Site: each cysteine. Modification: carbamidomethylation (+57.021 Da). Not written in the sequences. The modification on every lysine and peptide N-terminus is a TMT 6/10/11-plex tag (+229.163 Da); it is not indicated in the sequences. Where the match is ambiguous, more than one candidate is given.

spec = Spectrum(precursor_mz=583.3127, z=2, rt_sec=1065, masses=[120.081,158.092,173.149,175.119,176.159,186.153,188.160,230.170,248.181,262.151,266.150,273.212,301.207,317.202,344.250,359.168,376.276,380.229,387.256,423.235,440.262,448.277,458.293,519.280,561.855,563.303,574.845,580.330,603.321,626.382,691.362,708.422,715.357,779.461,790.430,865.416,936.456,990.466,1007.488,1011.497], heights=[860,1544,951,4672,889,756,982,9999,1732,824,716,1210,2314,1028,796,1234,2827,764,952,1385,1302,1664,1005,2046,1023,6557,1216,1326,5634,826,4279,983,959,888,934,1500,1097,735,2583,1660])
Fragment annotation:
y1: 175.119
y2: 262.151
y5: 603.321
y7: 865.416
b1: 301.207
b2: 448.277
b3: 563.303
b4: 691.362
b5: 790.430
y1-NH3: 158.092
y3-NH3: 359.168
a1: 273.212
F immonium: 120.081
tag ion: 230.170
Proposed peptides:
* AFDQVNSR - 0.99
Molecular formula: C47[13C]4H81N14[15N]O16 | Theoretical neutral mass: 1164.6090 Da | Precursor mass error: +1.6 ppm | Backbone bonds with an ion: 7 of 7 | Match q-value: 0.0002 | Precursor neutral mass: 1164.611 Da | Residues the ladder does not order: none

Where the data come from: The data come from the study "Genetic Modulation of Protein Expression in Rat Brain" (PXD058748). Source species: Rattus norvegicus. Experimental condition: material: whole brain. The protease used was trypsin. Run on Orbitrap Fusion, fragmented with HCD.